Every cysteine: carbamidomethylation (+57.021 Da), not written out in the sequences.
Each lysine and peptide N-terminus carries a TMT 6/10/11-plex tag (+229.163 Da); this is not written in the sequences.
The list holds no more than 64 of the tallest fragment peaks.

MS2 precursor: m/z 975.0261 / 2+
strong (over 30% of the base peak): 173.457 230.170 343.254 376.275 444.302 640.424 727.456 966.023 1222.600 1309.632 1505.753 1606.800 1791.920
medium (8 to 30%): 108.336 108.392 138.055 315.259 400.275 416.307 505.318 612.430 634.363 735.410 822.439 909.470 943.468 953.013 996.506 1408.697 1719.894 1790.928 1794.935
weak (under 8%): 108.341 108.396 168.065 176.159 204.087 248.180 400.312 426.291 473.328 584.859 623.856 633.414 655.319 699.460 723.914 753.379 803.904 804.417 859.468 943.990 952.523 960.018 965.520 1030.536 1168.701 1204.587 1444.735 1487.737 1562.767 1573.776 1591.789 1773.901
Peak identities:
* 376.275 = y1 +K
* 505.318 = y2 +E
* 634.363 = y3 +E
* 735.410 = y4 +T
* 822.439 = y5 +S
* 909.470 = y6 +S
* 996.506 = y7 +S
* 1222.600 = y9 +PE
* 1309.632 = y10 +S
* 655.319 = y10²⁺
* 1408.697 = y11 +V
* 1505.753 = y12 +P
* 753.379 = y12²⁺
* 1606.800 = y13 +T
* 803.904 = y13²⁺
* 343.254 = b1 +L
* 444.302 = b2 +T
* 640.424 = b4 +PV
* 727.456 = b5 +S
* 1444.735 = b12
* 1573.776 = b13 +E
* 1204.587 = y9-H2O
* 1487.737 = y12-H2O
* 426.291 = b2-H2O
* 315.259 = a1
* 416.307 = a2
* 612.430 = a4
* 699.460 = a5
* 966.023 = precursor-H2O²⁺
* 230.170 = intact tag
What it could be:
#1 LTPVSPESSSTEEK (0.99)
Formula: C78[13C]8H143N17[15N]2O31; Error: -1.5 ppm; Share of listed intensity explained: 71%; Bond coverage: 12 of 13; Taxon: Homo sapiens; Order not fixed by the main ion series: P6-E7

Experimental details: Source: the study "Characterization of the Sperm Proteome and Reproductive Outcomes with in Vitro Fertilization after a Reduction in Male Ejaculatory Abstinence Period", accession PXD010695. organism=Homo sapiens. Sample conditions: material: sperm from semen; clinical group: normal. Enzyme used for proteolysis: trypsin. Spectra were recorded on Orbitrap Fusion using HCD fragmentation.